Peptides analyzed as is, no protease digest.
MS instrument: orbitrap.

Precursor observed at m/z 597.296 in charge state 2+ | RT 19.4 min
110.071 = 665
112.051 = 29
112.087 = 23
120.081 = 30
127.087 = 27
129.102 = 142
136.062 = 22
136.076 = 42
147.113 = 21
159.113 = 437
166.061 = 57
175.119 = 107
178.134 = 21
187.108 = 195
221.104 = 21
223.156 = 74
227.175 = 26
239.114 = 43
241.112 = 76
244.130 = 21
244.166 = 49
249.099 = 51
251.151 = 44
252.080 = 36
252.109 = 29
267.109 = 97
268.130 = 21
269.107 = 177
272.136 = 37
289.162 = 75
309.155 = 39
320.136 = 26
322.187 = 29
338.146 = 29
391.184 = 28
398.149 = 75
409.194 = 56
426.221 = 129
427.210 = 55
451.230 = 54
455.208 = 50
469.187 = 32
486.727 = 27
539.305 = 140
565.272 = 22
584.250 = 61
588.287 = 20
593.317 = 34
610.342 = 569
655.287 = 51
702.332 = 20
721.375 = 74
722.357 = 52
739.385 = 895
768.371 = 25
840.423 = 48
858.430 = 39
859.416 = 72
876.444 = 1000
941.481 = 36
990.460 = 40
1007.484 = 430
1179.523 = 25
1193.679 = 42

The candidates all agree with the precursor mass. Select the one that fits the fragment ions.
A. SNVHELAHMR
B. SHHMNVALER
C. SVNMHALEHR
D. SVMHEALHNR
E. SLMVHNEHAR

SVMHEALHNR, candidate D. Count the b and y ions that match: 1 for A, 1 for B, 3 for C, 13 for D and 1 for E.

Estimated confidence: very high, 99%
Labelled peaks: 110.071 (Imm-H); 112.087 (Imm-R-NH3); 159.113 (a(2)); 175.119 (y(1)); 187.108 (b(2)); 223.156 (int. LH-CO); 239.114 (int. HE-CO); 241.112 (int. MH-CO); 249.099 (int. HE-H2O); 251.151 (int. LH); 252.109 (int. HN); 267.109 (int. HE); 269.107 (int. MH); 272.136 (y(2)-NH3); 289.162 (y(2)); 320.136 (int. HEA-H2O); 322.187 (int. ALH); 338.146 (int. HEA); 398.149 (int. MHE); 409.194 (y(3)-NH3); 426.221 (y(3)); 427.210 (a(4)); 451.230 (int. HEAL); 455.208 (b(4)); 469.187 (int. MHEA); 539.305 (y(4)); 584.250 (b(5)); 588.287 (precursor-H2O^2); 593.317 (y(5)-NH3); 610.342 (y(5)); 655.287 (b(6)); 721.375 (y(6)-H2O); 722.357 (y(6)-NH3); 739.385 (y(6)); 768.371 (b(7)); 858.430 (y(7)-H2O); 859.416 (y(7)-NH3); 876.444 (y(7)); 990.460 (y(8)-NH3); 1007.484 (y(8))